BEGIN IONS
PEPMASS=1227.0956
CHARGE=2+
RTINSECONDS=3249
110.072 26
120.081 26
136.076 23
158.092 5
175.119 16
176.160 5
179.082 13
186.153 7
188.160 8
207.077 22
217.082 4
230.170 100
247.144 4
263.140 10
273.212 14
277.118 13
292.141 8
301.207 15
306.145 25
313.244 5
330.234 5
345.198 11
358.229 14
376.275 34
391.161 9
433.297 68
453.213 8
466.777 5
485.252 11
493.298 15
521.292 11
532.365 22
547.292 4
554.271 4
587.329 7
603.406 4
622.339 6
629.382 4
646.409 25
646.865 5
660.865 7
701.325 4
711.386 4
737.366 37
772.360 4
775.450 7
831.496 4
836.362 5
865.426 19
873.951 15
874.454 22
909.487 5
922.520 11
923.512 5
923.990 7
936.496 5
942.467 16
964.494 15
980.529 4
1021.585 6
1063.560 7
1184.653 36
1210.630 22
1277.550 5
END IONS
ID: [+229.1629]-AGYTDQVVIGM[+31.9898]DVAASEFYR - fairly high
Mods: a TMT 6/10/11-plex tag on the N-terminus and dioxidation on M11
Calculated monoisotopic mass: 2452.1783 Da
Bonds covered: 14 of 19
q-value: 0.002
Source protein: Alpha-enolase (Eno1, P17182)
Position in protein: 234-253
Neutral mass: 2452.177 Da
Residues whose order the peaks leave open: G10-D12, V13-A14, S16-E17, F18-Y19
Peak annotations:
m/z 230.170: cleaved tag
m/z 737.366: b5
m/z 120.081: imm. F
m/z 136.076: imm. Y
m/z 865.426: b6
m/z 175.119: y1
m/z 942.467: y8
m/z 964.494: b7
m/z 493.298: a3
m/z 301.207: b1
m/z 358.229: b2
m/z 273.212: a1
m/z 485.252: y3
m/z 521.292: b3
m/z 1063.560: b8
m/z 622.339: b4
m/z 1277.550: y11
m/z 936.496: a7
m/z 158.092: y1-17
m/z 330.234: a2
m/z 772.360: y6
m/z 701.325: y5

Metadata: The sample was prepared from Mus musculus. Conditions of this sample: strain: C57BL/6 background; material: tibialis anterior muscle; health: mixed: healthy and Duchenne muscular dystrophy models; time: 80 weeks of age; multiplexed genotypes: wild type, mdx, mdx52 (3 mice each); fraction: IEF fraction 15. Proteins were proteolysed with trypsin. Precursors were fragmented using HCD; instrument: Q Exactive.